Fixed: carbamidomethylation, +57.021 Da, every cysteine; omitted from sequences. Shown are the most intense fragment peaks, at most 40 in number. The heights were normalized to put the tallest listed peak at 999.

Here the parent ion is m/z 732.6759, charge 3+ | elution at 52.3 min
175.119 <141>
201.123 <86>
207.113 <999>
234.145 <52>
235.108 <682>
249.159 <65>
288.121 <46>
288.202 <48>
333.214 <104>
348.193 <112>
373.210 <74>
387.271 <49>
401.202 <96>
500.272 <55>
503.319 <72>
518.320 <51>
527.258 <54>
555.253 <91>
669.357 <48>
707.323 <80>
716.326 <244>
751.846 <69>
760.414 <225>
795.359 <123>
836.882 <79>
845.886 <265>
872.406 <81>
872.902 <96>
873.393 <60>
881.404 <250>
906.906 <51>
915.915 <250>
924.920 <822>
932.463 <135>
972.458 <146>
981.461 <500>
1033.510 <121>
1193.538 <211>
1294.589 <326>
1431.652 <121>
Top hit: AYLSATSAHTCTGDGNAMVLR
Probability correct: 0.99
Alternative assignments: nothing close
Mods: only the fixed ones
Molecular formula: C90H146N28O32S2
Monoisotopic mass: 2195.0099 Da
Mass error: -1.8 ppm
Matched intensity: 88%
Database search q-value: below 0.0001
Order not shown by the fragments: A1-Y2, G13-D14, G15-M18
Ions assigned: 175.119 (y1); 288.202 (y2); 387.271 (y3); 760.414 (y7); 932.463 (y9); 1033.510 (y10); 1193.538 (y11); 1294.589 (y12); 1431.652 (y13); 716.326 (y13²⁺); 751.846 (y14²⁺); 795.359 (y15²⁺); 845.886 (y16²⁺); 881.404 (y17²⁺); 924.920 (y18²⁺); 981.461 (y19²⁺); 235.108 (b2); 348.193 (b3); 707.323 (y13-H2O²⁺); 836.882 (y16-H2O²⁺); 872.406 (y17-H2O²⁺); 915.915 (y18-H2O²⁺); 972.458 (y19-H2O²⁺); 207.113 (a2); 201.123 (int LS); 373.210 (int LSAT); 872.902 (y17-H2O²⁺ M+1)

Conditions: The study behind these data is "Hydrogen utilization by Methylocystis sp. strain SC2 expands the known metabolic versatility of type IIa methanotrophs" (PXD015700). The sample derives from Methylocystis hydrogenophila. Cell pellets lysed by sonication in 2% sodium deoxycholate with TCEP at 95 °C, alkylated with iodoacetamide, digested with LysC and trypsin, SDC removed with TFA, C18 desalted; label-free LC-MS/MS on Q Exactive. The sample: strain: SC2; material: cells. Proteins were digested with trypsin. The instrument was Q Exactive.